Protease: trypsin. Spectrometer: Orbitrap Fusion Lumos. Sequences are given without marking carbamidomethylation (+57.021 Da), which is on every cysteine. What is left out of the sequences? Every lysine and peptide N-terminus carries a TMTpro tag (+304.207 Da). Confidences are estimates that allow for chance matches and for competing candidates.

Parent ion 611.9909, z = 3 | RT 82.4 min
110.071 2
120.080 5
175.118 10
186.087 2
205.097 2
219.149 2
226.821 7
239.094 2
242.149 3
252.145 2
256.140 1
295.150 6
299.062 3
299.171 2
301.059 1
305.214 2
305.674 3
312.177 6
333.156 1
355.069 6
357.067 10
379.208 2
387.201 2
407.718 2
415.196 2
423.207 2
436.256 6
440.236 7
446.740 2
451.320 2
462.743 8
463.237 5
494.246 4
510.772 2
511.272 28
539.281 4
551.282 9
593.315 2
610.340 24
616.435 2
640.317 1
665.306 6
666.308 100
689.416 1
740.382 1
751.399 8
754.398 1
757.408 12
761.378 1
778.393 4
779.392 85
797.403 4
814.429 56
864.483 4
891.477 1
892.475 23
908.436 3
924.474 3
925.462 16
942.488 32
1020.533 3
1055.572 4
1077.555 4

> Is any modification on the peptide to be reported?
Negative.

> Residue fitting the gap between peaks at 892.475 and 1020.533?
Between the peaks lies a gap of 128.058, matching glutamine (Q), for which the residue mass is 128.059.

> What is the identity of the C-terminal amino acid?
Arginine, written R.

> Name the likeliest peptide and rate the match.
MDDLLQGFVAQHR
Conf.: 0.99
Other candidates: -

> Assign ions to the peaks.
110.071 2 immonium H
120.080 5 immonium F
175.118 10 y1+
186.087 2 internal QG
205.097 2 internal GF
219.149 2 ?
226.821 7 ?
239.094 2 ?
242.149 3 internal LQ
252.145 2 ?
256.140 1 y4++
295.150 6 y2-NH3+
299.062 3 ?
299.171 2 internal LQG
301.059 1 ?
305.214 2 intact tag
305.674 3 y5++
312.177 6 y2+
333.156 1 internal QGF
355.069 6 ?
357.067 10 ?
379.208 2 y6++
387.201 2 ?
407.718 2 y7++
415.196 2 ?
423.207 2 y3-NH3+
436.256 6 b1+
440.236 7 y3+
446.740 2 ?
451.320 2 ?
462.743 8 ?
463.237 5 y8-NH3++
494.246 4 y4-NH3+
510.772 2 ?
511.272 28 y4+
539.281 4 ?
551.282 9 b2+
593.315 2 y5-NH3+
610.340 24 y5+
616.435 2 ?
640.317 1 ?
665.306 6 ?
666.308 100 b3+
689.416 1 ?
740.382 1 y6-NH3+
751.399 8 a4+
754.398 1 ?
757.408 12 y6+
761.378 1 b4-H2O+
778.393 4 ?
779.392 85 b4+
797.403 4 y7-NH3+
814.429 56 y7+
864.483 4 a5+
891.477 1 ?
892.475 23 b5+
908.436 3 ?
924.474 3 ?
925.462 16 y8-NH3+
942.488 32 y8+
1020.533 3 b6+
1055.572 4 y9+
1077.555 4 b7+

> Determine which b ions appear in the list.
b1, b2, b3, b4, b5, b6 and b7.

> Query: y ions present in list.
y1, y2, y3, y4, y5, y6, y7, y8 and y9.